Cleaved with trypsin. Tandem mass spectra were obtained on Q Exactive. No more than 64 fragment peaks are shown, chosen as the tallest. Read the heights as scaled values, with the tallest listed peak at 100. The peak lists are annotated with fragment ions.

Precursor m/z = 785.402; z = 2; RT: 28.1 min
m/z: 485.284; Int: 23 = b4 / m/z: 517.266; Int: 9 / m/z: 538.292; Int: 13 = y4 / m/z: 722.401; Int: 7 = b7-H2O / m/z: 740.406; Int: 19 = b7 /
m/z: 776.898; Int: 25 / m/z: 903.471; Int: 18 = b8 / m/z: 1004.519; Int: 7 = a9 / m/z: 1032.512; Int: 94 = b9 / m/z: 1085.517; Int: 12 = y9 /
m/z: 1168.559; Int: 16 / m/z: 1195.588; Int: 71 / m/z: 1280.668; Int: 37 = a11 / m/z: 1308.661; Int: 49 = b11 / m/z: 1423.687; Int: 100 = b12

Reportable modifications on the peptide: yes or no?
No modifications to list.

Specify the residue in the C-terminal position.
It is lysine (K).

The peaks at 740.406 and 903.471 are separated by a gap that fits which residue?
Observed 163.065, residue mass 163.063, matched to tyrosine (Y).

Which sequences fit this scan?
RLSQPGTYEYLDK
Probability correct: 99%

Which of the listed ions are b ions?
b4, b7, b8, b9, b11 and b12.